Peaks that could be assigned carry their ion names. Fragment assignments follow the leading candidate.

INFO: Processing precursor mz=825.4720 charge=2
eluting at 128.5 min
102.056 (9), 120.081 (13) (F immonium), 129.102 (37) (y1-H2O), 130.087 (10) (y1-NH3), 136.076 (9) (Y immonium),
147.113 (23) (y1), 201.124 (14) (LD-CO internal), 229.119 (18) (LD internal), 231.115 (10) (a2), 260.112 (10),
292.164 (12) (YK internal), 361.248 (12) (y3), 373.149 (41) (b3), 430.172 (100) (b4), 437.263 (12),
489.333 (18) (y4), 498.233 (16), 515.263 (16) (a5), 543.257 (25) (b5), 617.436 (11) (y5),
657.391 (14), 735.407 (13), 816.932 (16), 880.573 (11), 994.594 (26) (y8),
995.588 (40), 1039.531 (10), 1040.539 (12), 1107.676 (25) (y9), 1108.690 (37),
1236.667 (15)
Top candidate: (-17.03)-QFNGLLDVYKKTLK - tentative, 45% / (-17.03)-QFNGLIDVYKKTLK - tentative, 45%
These differ only by I and L, which have the same mass.
Observed mass: 1648.929 Da

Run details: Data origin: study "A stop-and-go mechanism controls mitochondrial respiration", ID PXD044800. The sample is from Saccharomyces cerevisiae. The digestion used trypsin. What were the spectra measured on? Orbitrap Exploris 480.